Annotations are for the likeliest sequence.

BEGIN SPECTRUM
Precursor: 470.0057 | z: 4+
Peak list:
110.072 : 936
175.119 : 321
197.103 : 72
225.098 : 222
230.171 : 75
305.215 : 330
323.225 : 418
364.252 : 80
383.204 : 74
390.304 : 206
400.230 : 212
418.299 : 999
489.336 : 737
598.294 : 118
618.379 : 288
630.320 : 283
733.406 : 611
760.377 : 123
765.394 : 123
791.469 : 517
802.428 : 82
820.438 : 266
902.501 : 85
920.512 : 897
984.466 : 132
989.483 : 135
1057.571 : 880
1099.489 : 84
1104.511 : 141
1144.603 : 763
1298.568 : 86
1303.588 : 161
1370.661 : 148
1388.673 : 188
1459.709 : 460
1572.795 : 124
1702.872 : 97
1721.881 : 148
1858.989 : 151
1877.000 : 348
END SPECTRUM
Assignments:
175.119  y1 +R
1144.603  y10
630.320  y11++ +D
1388.673  y12 +E
1459.709  y13 +A
418.299  b1 +[+304.2071]-L
489.336  b2 +A
618.379  b3 +E
733.406  b4 +D
1370.661  y12-H2O
390.304  a1
1877.000  parent
305.215  cleaved tag
Candidates:
  [+304.2071]-LAEDGPAIRN[+0.9840]GRM[+15.9949]R - low
  [+304.2071]-LAEDGP[+15.9949]AIRN[+0.9840]GRMR - very low
Observed mass: 1875.994 Da

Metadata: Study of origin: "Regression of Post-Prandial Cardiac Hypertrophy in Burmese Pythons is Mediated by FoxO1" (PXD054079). Source species: Python bivittatus. Protease for the digest: trypsin. Source instrument: Q Exactive HF-X. These are deconvoluted peaks, so an ion of higher charge, the precursor included, can appear at its 1+ m/z.